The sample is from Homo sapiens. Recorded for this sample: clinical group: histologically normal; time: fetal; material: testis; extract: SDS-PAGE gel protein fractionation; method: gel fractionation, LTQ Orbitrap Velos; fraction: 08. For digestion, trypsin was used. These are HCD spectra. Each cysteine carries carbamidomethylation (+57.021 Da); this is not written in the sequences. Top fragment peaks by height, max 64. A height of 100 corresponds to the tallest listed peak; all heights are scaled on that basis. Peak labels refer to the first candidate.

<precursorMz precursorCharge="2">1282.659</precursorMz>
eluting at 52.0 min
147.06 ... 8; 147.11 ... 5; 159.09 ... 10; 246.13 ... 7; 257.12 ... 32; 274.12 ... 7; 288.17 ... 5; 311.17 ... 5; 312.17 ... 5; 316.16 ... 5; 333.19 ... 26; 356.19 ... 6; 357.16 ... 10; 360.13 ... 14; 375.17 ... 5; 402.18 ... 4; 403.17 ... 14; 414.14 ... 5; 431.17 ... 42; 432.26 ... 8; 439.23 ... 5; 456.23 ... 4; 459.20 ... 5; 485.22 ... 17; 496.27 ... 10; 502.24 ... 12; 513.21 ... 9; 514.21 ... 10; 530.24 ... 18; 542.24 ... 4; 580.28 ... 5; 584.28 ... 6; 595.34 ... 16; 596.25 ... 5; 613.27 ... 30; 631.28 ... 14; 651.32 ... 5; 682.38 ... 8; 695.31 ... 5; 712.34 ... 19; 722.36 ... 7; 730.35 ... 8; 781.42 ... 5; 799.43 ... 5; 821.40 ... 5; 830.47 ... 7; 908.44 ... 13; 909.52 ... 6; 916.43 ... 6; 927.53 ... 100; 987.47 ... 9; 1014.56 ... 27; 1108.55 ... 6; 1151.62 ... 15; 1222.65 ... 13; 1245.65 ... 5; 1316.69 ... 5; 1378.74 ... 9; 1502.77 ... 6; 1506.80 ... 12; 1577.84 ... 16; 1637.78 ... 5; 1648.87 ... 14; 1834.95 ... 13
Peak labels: {"y1 +K": 147.11, "y2 +W": 333.19, "y3 +V": 432.26, "y7": 830.47, "y8 +P": 927.53, "y9 +S": 1014.56, "y10 +H": 1151.62, "y11 +A": 1222.65, "y13 +GV": 1378.74, "y15 +GA": 1506.80, "y16 +A": 1577.84, "y17 +A": 1648.87, "y18 +W": 1834.95, "b4": 431.17, "b5 +V": 530.24, "b6 +T": 631.28, "b7 +V": 730.35, "b8 +W": 916.43, "b9 +A": 987.47, "b17": 1637.78, "y2-NH3": 316.16, "y8-H2O": 909.52, "b4-NH3": 414.14, "b5-NH3": 513.21, "b6-H2O": 613.27, "b7-H2O": 712.34, "a4": 403.17, "a5": 502.24, "internal-AGAG": 257.12, "internal-PPSTL": 496.27, "internal-PPSTLV": 595.34, "imm. W": 159.09}
Proposed sequence: (carb)-AGQMVTVWAAGAGVAHSPPSTLVWK, probability 99%
Elemental formula: C116H178N32O32S | Calculated mass: 2563.3006 Da | Intensity explained: 71% | Bond coverage: 16 of 24 | Precursor neutral mass: 2563.303 Da | Stretches of unproven order: A1-M4, G11-A12, G13-V14, P19-L22